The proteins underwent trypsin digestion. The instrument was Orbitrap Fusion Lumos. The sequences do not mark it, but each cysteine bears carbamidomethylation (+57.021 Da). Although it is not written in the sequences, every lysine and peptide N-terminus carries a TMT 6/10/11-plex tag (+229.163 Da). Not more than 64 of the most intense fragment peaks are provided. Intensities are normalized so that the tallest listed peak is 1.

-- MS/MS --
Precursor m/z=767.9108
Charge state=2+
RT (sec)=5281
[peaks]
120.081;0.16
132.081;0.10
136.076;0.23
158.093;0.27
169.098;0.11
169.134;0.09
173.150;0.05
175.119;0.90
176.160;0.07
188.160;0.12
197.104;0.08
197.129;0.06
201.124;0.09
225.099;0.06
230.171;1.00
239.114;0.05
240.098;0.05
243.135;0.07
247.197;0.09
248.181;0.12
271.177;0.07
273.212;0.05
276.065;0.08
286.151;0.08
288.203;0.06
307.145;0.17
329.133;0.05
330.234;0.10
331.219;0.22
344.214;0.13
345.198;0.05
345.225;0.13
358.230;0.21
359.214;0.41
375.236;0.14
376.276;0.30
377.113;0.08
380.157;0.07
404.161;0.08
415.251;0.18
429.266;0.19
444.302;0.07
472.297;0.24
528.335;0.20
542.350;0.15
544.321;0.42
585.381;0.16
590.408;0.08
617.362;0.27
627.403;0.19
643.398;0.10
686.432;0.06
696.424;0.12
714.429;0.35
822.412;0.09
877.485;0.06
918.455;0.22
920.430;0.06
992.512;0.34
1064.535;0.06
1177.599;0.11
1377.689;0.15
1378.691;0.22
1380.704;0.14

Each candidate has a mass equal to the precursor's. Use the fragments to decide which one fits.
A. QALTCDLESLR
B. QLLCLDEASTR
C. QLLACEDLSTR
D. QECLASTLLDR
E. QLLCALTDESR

Result: A, QALTCDLESLR. Ion types: b and y; matched: 10 for A, 3 for B, 3 for C, 5 for D and 3 for E.

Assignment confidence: 99%
Peak identities: y1-NH3+ 158.093 | y1+ 175.119 | intact tag 230.171 | y2-NH3+ 271.177 | y2+ 288.203 | a1+ 330.234 | b1+ 358.230 | y3+ 375.236 | internal-TCD 377.113 | b2+ 429.266 | b3+ 542.350 | y5+ 617.362 | b4+ 643.398 | b6+ 918.455 | y10+ 1177.599